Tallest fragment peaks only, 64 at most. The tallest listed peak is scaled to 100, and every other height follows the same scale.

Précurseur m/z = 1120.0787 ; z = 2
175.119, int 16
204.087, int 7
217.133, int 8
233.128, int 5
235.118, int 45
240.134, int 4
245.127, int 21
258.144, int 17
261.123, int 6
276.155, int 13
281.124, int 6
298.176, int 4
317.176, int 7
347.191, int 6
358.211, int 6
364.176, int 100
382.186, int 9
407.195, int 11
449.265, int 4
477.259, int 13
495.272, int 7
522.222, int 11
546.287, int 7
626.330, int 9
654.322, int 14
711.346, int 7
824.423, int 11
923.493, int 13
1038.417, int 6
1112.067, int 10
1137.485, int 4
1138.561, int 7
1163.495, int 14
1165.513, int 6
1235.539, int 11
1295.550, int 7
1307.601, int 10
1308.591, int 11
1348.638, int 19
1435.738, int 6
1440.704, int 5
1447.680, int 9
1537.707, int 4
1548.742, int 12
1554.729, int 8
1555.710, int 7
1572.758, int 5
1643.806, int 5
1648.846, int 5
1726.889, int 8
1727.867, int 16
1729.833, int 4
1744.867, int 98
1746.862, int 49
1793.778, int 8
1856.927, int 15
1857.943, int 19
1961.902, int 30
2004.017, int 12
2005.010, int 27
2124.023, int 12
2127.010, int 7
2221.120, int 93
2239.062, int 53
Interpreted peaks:
175.12: y1 +R
546.29: y4 +ELE
1235.54: y11
1348.64: y12 +I
1447.68: y13 +V
1548.74: y14 +T
824.42: y15 2+ +V
1744.87: y16 +P
1857.94: y17 +I
2005.01: y18 +F
235.12: b2 +HP
382.19: b3 +F
495.27: b4 +I
1726.89: y16-H2O
1727.87: y16-NH3
364.18: b3-H2O
477.26: b4-H2O
217.13: PF-CO internal
240.13: IGS-H2O internal
245.13: PF internal
258.14: IGS internal
298.18: PVT internal
358.21: PFI internal
What it could be:
1. HPFIPVTVIGSNQSSEELER	fairly confident
Elemental formula: C98H155N27O33
Monoisotopic mass: 2238.1281 Da
Precursor error: +6.6 ppm
Share of listed intensity explained: 48%
Bonds covered: 10 of 19
From protein: Putative gelsolin (A0A3Q0KUI2)
Residues: 342-361
Species: Schistosoma mansoni
Observed mass: 2238.143 Da
Stretches of unproven order: H1-P2, G10-E16, E17-E19

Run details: The sample comes from Schistosoma mansoni. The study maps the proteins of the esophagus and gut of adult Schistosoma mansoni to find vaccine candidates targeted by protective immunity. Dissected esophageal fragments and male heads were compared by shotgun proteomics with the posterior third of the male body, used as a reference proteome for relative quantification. Protease: trypsin.